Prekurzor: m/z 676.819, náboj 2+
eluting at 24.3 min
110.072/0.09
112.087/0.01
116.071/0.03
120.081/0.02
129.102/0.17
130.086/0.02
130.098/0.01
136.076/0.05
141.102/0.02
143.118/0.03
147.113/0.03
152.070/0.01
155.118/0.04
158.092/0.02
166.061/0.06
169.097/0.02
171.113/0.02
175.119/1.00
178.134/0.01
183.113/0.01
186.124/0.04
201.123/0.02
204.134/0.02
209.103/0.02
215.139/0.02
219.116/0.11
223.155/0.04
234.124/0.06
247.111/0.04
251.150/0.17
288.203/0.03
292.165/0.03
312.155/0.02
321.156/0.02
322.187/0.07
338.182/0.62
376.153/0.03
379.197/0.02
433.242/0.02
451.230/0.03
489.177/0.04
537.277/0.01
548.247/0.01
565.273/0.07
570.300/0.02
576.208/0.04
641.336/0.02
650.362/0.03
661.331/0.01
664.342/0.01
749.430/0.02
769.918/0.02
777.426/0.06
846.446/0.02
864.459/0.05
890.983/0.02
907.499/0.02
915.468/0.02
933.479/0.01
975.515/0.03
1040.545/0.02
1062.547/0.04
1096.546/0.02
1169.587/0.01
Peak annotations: 110.072 (immonium H), 112.087 (immonium R-NH3), 136.076 (immonium Y), 158.092 (y1-NH3), 175.119 (y1), 209.103 (int HA), 223.155 (a2), 251.150 (b2), 321.156 (y2-NH3), 322.187 (b3), 338.182 (y2), 451.230 (b4), 489.177 (y3), 537.277 (a5), 548.247 (b5-NH3), 565.273 (b5), 576.208 (y4), 661.331 (b6-NH3), 749.430 (a7), 777.426 (b7), 846.446 (b8-H2O), 864.459 (b8)
Rank 1: LHAENIVSC[Trioxidation]YR
Estimated confidence: 0.90
Not ruled out: none found
Modified residues: trioxidation on C9; Formula: C56H89N17O20S; Calculated monoisotopic mass: 1351.6190 Da; Intensity explained: 67%; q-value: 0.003; Source protein: Oxidoreductase domain protein (Cst_c10340, L7VMR0); Residues: 19-29; Protein's organism: Thermoclostridium stercorarium; Measured neutral mass: 1351.623 Da; Order not fixed by the main ion series: L1-H2, I6-V7

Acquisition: Sample conditions: organism: SEM1b microbial consortium (Ruminiclostridium thermocellum, Coprothermobacter proteolyticus, Methanothermobacter thermautotrophicus and others); material: cells from culture; medium: spruce cellulose medium; time: 23 h. The peptides come from proteins digested with trypsin. Mass spectrometer Q Exactive, fragmentation HCD.